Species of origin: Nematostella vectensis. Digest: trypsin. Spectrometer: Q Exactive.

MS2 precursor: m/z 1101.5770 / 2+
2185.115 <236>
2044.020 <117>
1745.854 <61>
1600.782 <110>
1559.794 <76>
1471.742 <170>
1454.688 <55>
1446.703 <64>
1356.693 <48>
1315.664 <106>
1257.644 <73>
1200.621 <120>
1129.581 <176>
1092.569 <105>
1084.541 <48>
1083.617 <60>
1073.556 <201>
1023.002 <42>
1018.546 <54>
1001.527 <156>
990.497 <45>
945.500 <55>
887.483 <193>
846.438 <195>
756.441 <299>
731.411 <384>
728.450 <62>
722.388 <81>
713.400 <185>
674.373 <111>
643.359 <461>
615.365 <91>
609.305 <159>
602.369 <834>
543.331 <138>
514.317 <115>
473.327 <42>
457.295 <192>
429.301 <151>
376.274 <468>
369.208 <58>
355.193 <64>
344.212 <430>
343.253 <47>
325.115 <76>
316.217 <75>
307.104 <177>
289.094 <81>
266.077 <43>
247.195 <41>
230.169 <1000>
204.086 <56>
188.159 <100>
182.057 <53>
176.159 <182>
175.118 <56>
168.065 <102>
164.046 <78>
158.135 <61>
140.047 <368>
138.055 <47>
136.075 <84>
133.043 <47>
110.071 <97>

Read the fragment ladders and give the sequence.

Precursor at m/z 1101.5770 and 2+, hence neutral mass 2201.139 Da.

The y ions, taken from the C-terminus, build up from water plus a proton (19.018):
y1 376.274: +357.256 = K(+229.16)
y3 602.369: +226.095 = a mass that would fit E + P
y4 731.411: +129.042 = E
y5 846.438: +115.027 = D
y6 945.500: +99.062 = V
y(n) 1073.556: +128.056 = a mass that would fit Q, or A + G
y(n) 1315.664: +242.108 = a mass that would fit E + L/I, or N + Q
y(n) 1446.703: +131.039 = M
y(n) 1559.794: +113.091 = L/I
y(n) 1745.854: +186.060 = a mass that would fit W, or A + D, or E + G
Last y ion to whole peptide (MH+): 456.29 = a mass that would fit A + R, or L/I + N, or Q + V, after taking off the terminal +229.16

The b-ion series, read from the N-terminus, with a start of 1.007 (one proton):
b1 344.212: +343.205 = N with the terminal +229.16
b2 457.295: +113.083 = L/I
b3 514.317: +57.022 = G
b4 643.359: +129.042 = E
b5 756.441: +113.082 = L/I
b6 887.483: +131.042 = M
b7 1001.527: +114.044 = N
b8 1129.581: +128.054 = Q
b9 1200.621: +71.040 = A
b10 1257.644: +57.023 = G
b12 1471.742: +214.098 = a mass that would fit D + V
b13 1600.782: +129.040 = E
Last b -> MH+ - H2O (whole peptide): 583.35 = residues left unassigned

Partial sequence: [TMT6plex]-NLGELMNQAGVDE[226.095 Da]K[TMT6plex]. L = Leu or Ile.

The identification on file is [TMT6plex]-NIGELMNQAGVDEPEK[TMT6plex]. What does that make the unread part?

226.095: PE, 226.095 by calculation
Whole peptide: calculated 2201.140 Da, measured 2201.139.

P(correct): 99%
Ion assignments:
m/z 376.27: y1 +K[TMT6plex]
m/z 602.37: y3 +PE
m/z 731.41: y4 +E
m/z 846.44: y5 +D
m/z 945.50: y6 +V
m/z 1073.56: y8 +AG
m/z 1315.66: y10 +NQ
m/z 1446.70: y11 +M
m/z 1559.79: y12 +L
m/z 1745.85: y14 +GE
m/z 344.21: b1 +[TMT6plex]-N
m/z 457.30: b2 +I
m/z 514.32: b3 +G
m/z 643.36: b4 +E
m/z 756.44: b5 +L
m/z 887.48: b6 +M
m/z 1001.53: b7 +N
m/z 1129.58: b8 +Q
m/z 1200.62: b9 +A
m/z 1257.64: b10 +G
m/z 1471.74: b12 +VD
m/z 1600.78: b13 +E
m/z 713.40: y4-H2O
m/z 316.22: a1
m/z 429.30: a2
m/z 615.37: a4
m/z 728.45: a5
m/z 1092.57: p-H2O 2+
m/z 230.17: tag ion